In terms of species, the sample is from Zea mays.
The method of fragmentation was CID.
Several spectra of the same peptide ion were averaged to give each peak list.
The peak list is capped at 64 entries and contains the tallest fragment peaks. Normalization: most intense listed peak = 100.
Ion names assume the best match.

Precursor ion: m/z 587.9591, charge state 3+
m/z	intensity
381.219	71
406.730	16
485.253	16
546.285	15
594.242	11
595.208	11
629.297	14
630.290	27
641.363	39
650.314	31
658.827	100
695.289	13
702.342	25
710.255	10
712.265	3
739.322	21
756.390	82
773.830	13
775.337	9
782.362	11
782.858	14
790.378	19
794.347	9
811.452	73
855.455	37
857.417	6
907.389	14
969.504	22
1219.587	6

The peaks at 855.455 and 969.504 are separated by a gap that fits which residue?
Gap 114.049: asparagine (N), residue mass 114.043.

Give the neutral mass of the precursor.
Computed: 1760.855 Da. Method: (m/z − 1.00728) × 3.

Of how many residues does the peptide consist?
It has 15 residues.

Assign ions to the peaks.
381.22 [y3 +PHK] | 641.36 [y5 +FI] | 756.39 [y6 +D] | 855.46 [y7 +V] | 969.50 [y8 +N] | 485.25 [y8++] | 1219.59 [y10 +SY] | 658.83 [y11++ +P] | 702.34 [y12++ +S] | 782.36 [y13++ +C[Carbamidomethyl]] | 630.29 [b6] | 907.39 [b8 +YN] | 650.31 [y11-NH3++] | 773.83 [y13-NH3++] | 775.34 [b7-H2O] | 782.86 [y13++ 13C]

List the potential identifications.
VVC[Carbamidomethyl]SPSYNVDFIPHK
Probability correct: 99%

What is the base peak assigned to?
The signal at m/z 658.827 corresponds to y11++, namely the last 11 residues (PSYNVDFIPHK), charge 2+.

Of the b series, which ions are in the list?
b6 and b8.

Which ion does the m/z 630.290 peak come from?
At m/z 630.290 the ion is b6, which denotes the first 6 residues (VVCSPS), charge 1+.